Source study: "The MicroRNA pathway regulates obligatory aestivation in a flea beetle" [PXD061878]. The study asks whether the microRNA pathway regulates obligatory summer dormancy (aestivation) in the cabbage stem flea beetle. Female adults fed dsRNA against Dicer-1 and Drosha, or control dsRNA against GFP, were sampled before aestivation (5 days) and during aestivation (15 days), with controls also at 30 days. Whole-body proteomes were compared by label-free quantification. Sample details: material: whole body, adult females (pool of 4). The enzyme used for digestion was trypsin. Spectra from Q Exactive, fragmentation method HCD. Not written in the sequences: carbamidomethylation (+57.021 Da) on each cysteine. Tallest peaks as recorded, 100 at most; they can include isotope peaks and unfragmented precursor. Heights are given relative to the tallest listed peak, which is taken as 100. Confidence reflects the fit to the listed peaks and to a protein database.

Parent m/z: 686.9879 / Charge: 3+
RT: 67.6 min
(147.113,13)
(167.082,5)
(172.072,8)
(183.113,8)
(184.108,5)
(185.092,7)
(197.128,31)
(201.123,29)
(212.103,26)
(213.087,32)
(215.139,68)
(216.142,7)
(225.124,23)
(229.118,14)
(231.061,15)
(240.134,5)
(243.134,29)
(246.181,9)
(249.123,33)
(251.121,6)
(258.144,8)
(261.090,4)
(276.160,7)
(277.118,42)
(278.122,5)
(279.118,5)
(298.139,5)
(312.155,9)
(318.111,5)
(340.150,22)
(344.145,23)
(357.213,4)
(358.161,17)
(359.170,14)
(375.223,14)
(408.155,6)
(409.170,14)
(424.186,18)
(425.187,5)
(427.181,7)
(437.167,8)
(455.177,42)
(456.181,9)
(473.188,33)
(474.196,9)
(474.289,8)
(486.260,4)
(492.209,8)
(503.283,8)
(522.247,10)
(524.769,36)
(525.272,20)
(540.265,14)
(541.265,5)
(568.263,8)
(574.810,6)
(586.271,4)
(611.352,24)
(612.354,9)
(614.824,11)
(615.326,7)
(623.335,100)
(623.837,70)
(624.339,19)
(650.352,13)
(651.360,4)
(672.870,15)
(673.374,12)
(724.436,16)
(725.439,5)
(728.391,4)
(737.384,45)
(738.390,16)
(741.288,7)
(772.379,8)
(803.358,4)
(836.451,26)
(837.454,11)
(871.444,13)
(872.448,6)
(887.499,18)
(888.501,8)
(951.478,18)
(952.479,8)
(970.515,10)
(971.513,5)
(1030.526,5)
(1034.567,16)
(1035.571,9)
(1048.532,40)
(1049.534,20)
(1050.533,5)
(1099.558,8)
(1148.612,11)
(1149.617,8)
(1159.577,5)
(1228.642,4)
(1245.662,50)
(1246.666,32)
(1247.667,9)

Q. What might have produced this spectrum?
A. FEFMEGVGNPDVSFQEVK
How sure: almost certain

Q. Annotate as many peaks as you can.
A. y1 = 147.113, y2 = 246.181, y3 = 375.223, y4 = 503.283, y5 = 650.352, y6 = 737.384, y7 = 836.451, y8 = 951.478, y9 = 1048.532, y9(2+) = 524.769, b2 = 277.118, b3 = 424.186, b6 = 741.288, y3-18 = 357.213, y4-17 = 486.260, y9-18 = 1030.526, a2 = 249.123, int(PDV) = 312.155, int(MEG) = 318.111, int(SFQE) = 492.209, b2 M+1 = 278.122, b3 M+1 = 425.187, y9(2+) M+1 = 525.272, y5 M+1 = 651.360, y6 M+1 = 738.390, y7 M+1 = 837.454, y8 M+1 = 952.479, y9 M+1 = 1049.534, y9 M+2 = 1050.533

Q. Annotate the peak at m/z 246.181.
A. The ion y2 gives the peak at m/z 246.181; it corresponds to the last 2 residues (VK), charge 1+.